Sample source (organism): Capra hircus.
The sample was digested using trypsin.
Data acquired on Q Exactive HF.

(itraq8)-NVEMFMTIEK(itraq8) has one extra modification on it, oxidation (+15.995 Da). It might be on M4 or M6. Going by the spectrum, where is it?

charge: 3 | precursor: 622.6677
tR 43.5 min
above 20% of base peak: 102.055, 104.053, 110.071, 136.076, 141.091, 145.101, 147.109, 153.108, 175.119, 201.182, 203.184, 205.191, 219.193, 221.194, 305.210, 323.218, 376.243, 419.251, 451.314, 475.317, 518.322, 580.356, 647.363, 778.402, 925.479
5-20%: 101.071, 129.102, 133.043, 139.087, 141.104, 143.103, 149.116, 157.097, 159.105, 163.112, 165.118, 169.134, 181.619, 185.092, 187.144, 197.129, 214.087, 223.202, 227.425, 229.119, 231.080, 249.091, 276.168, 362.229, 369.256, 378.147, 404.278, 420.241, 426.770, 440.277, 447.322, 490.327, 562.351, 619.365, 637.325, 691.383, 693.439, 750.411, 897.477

The modification resides on M6; written in full, (itraq8)-NVEMFM(ox)TIEK(itraq8). It is M6, and not M4, that fits b4 at 778.402 and b5 at 925.479.

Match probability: 0.99
What each peak is:
ion	m/z
b3	647.363
b4	778.402
y1	451.314
b1	419.251
y2	580.356
b2	518.322
cleaved tag	305.210
imm M	104.053
imm E	102.055
b5	925.479
y2-18	562.351
a2	490.327
a4	750.411
a3	619.365
y3	693.439
a5	897.477